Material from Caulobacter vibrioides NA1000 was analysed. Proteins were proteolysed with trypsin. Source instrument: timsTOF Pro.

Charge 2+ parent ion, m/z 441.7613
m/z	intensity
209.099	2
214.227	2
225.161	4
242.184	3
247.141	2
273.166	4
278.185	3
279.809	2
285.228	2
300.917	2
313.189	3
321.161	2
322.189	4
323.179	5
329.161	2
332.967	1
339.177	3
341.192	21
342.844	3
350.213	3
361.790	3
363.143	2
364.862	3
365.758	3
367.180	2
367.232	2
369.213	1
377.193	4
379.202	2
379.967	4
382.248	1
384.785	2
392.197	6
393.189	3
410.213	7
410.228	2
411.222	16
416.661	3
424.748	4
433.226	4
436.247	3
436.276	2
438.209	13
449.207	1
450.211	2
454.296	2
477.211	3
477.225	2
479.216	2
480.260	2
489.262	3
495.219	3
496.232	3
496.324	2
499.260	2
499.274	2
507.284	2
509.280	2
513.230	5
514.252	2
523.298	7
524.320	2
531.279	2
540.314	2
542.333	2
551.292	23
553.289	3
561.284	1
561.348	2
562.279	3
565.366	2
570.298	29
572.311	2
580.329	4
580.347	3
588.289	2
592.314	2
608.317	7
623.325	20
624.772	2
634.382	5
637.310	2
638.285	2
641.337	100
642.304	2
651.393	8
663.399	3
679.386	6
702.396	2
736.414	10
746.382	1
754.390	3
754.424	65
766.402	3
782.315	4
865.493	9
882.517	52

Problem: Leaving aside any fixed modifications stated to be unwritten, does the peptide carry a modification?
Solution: No, none.

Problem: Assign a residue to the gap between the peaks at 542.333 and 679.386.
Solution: Gap of 137.053 observed, consistent with residue mass 137.059 for histidine (H).

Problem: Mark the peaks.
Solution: 341.19 is y3 +HGK; 499.26 is y5 +SA; 570.30 is y6 +A; 641.34 is y7 +A; 754.42 is y8 +L; 242.18 is b2 +KL; 542.33 is b6; 679.39 is b7 +H; 736.41 is b8 +G; 623.33 is y7-H2O; 225.16 is b2-NH3; 367.23 is b4-NH3; 524.32 is b6-H2O; 285.23 is a3; 651.39 is a7; 882.52 is p

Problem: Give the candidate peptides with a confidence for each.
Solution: KLAASAHGK (99%)

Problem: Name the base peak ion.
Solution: At m/z 641.337: y7, corresponding to the last 7 residues (AASAHGK), charge 1+.

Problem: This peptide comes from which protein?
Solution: Cell cycle transcriptional regulator CtrA (ctrA, B8H358), residues 200 to 208.

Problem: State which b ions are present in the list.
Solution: b2, b6, b7 and b8.